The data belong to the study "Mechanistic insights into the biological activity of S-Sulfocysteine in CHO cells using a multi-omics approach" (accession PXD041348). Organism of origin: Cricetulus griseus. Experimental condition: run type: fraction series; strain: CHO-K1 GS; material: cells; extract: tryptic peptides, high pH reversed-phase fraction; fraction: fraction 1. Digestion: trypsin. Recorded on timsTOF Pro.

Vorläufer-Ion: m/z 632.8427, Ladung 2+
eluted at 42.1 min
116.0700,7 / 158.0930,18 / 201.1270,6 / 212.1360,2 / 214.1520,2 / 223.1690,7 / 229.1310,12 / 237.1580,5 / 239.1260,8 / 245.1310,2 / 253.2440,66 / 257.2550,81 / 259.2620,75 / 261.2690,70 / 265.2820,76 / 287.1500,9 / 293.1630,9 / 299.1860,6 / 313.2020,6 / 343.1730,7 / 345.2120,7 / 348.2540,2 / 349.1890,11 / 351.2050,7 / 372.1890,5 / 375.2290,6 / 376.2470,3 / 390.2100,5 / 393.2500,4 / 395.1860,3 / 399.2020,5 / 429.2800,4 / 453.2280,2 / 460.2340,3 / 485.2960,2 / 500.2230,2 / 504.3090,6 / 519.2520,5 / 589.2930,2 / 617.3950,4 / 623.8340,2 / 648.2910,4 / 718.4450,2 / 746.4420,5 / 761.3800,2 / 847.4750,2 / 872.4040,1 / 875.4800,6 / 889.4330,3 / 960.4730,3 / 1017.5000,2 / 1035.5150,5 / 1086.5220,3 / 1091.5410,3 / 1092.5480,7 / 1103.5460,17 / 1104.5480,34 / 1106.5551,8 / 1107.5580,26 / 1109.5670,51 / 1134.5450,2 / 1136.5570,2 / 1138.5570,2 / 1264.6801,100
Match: [+304.2071]-AQLEEQSR - 90%
Elemental formula: C46[13C]7H90N14[15N]2O19 | Error: -2.8 ppm | Bond coverage: 5 of 7 | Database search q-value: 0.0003 | Order not fixed by the main ion series: Q6-R8
Peaks accounted for:
158.0930	y1-NH3
348.2540	a1
372.1890	y6-H2O²⁺
376.2470	b1
390.2100	y3
504.3090	b2
519.2520	y4
617.3950	b3
623.8340	p-H2O²⁺
648.2910	y5
718.4450	a4
746.4420	b4
761.3800	y6
872.4040	y7-NH3
875.4800	b5
889.4330	y7
1264.6801	p